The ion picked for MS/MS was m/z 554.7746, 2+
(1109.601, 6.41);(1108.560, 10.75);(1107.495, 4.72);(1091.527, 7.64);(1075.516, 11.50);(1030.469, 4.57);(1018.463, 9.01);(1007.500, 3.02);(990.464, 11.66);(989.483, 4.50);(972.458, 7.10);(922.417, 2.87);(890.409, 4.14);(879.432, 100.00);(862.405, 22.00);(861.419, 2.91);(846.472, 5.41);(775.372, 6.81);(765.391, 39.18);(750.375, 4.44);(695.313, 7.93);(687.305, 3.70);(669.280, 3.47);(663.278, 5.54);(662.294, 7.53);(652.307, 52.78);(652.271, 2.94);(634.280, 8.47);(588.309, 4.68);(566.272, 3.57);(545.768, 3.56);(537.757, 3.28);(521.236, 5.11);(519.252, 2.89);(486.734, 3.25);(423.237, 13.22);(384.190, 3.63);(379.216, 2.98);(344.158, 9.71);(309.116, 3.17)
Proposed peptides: {"TQNLNDFTR": 0.99}
Mods: none
Monoisotopic mass: 1107.5309 Da
Matched intensity: 65%
Bond coverage: 5 of 8
Neutral mass: 1107.535 Da
Marked peaks:
m/z 423.237: y3
m/z 652.307: y5
m/z 765.391: y6
m/z 879.432: y7
m/z 1007.500: y8
m/z 344.158: b3
m/z 521.236: y4-NH3
m/z 861.419: y7-H2O
m/z 862.405: y7-NH3
m/z 989.483: y8-H2O
m/z 990.464: y8-NH3
m/z 669.280: b6-NH3
m/z 545.768: precursor-H2O++

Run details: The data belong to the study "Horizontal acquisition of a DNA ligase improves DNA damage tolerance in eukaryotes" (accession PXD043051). Taxonomy: Adineta vaga. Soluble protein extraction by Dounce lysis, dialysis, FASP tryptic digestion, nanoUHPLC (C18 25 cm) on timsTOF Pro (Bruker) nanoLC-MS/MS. Recorded for this sample: material: whole animal soluble protein extract. The protein sample was treated with trypsin for digestion. Which instrument? timsTOF Pro.